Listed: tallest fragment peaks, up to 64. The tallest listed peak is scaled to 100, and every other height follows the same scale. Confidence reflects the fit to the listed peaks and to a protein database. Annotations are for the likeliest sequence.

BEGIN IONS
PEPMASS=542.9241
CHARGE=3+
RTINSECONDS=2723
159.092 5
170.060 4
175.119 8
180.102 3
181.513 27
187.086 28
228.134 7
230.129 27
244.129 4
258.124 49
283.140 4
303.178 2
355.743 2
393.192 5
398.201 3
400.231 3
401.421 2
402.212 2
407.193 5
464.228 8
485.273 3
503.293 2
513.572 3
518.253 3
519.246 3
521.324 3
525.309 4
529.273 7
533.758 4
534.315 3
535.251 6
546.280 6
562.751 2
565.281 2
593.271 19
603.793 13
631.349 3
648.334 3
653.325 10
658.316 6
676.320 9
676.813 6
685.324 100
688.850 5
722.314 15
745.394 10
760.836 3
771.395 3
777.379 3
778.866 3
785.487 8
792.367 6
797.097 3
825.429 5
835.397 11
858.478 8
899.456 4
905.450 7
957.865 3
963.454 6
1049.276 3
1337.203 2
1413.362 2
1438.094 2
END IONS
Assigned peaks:
y1 +R: 175.119
y3 +M[Oxidation]A: 393.192
y4 +A: 464.228
y5 +E: 593.271
y6 +E: 722.314
y7 +L: 835.397
y8 +Q: 963.454
y9^2+ +K: 546.280
y10^2+ +D: 603.793
y11^2+ +Y: 685.324
y12^3+ +W: 519.246
b2 +AW: 258.124
b6: 792.367
b7 +L: 905.450
y4-64: 400.231
y5-64: 529.273
y6-64: 658.316
y7-64: 771.395
y8-64: 899.456
y11-64^2+: 653.325
y11-18^2+: 676.320
y11-17^2+: 676.813
a2: 230.129
DK internal: 244.129
YDK internal: 407.193
DKQL internal: 485.273
YDKQ internal: 535.251
immonium W: 159.092
First choice: AWYDKQLEEAM[Oxidation]AR
Reliability: near certain
Modified residues: oxidation on M11
Elemental formula: C71H107N19O23S
Precursor error: -0.2 ppm
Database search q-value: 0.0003
Source protein: Radial spoke protein 17 (RSP17, Q27YT8)
Position in protein: 210-222
Taxon: Chlamydomonas reinhardtii
Measured neutral mass: 1625.750 Da
Order not fixed by the main ion series: M11-A12

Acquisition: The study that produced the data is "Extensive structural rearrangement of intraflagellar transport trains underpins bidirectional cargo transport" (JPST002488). Species of origin: Chlamydomonas reinhardtii. Proteins were digested with trypsin. Acquired on Orbitrap Eclipse.